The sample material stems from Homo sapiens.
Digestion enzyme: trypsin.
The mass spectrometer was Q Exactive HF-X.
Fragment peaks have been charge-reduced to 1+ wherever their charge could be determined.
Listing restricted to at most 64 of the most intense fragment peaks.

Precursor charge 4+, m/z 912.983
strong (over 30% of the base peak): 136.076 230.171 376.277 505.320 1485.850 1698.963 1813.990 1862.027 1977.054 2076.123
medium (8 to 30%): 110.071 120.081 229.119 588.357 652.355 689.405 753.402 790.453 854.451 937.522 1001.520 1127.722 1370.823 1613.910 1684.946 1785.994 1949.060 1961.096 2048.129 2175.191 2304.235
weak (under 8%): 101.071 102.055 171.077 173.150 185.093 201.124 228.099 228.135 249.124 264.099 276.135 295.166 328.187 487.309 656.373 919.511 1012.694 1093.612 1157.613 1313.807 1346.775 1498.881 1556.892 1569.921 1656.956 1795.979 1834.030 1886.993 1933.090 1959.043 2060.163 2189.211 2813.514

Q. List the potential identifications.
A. DPSK[TMT6plex]IK[TMT6plex]WGDAGAEYVVESTGVFTTM[Oxidation]EK[TMT6plex] - firm, 99%

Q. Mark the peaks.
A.
376.277 → y(1)
505.320 → y(2)
652.355 → y(3)
753.402 → y(4)
854.451 → y(5)
1001.520 → y(6)
1157.613 → y(8)
1127.722 → b(6)
1313.807 → b(7)
1370.823 → b(8)
1485.850 → b(9)
1556.892 → b(10)
1613.910 → b(11)
1684.946 → b(12)
1813.990 → b(13)
1977.054 → b(14)
2076.123 → b(15)
2175.191 → b(16)
2304.235 → b(17)
487.309 → y(2)-H2O
588.357 → y(3)-CH4SO
689.405 → y(4)-CH4SO
790.453 → y(5)-CH4SO
937.522 → y(6)-CH4SO
1093.612 → y(8)-CH4SO
1795.979 → b(13)-H2O
1959.043 → b(14)-H2O
185.093 → a(2)
1656.956 → a(12)
1785.994 → a(13)
1949.060 → a(14)
2048.129 → a(15)
201.124 → internal VE-CO
229.119 → internal VE
249.124 → internal FT
328.187 → internal VVE
1012.694 → internal PSK[TMT6plex]IK[TMT6plex]
102.055 → E immonium
120.081 → F immonium
136.076 → Y immonium
230.171 → intact tag